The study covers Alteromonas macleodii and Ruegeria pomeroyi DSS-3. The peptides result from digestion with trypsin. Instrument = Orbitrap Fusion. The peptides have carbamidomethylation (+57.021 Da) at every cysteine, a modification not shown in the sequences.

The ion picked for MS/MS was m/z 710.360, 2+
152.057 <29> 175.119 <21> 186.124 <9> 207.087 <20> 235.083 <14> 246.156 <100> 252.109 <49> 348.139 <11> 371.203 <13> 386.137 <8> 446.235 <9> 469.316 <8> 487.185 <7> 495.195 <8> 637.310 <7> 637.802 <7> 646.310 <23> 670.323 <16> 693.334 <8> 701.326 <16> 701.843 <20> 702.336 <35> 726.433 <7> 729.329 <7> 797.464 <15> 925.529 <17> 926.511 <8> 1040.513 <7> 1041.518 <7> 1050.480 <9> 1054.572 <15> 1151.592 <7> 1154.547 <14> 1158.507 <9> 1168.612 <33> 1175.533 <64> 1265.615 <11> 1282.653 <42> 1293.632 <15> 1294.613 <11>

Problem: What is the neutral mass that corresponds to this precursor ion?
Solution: The neutral mass is 1418.705 Da, from (m/z − 1.00728) × 2.

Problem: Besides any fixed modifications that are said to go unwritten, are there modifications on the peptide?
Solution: No.

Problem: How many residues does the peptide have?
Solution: Number of residues: 11.

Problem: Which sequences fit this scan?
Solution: HNNEQAYLFRK
Match probability: 99%
Alternatives: none in contention

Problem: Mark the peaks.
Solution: 726.433 y5; 797.464 y6; 925.529 y7; 1054.572 y8; 1168.612 y9; 1282.653 y10; 252.109 b2; 495.195 b4; 637.310 b10 2+; 1151.592 y9-NH3; 1265.615 y10-NH3; 235.083 b2-NH3; 348.139 b3-H2O; 701.843 parent-NH3 2+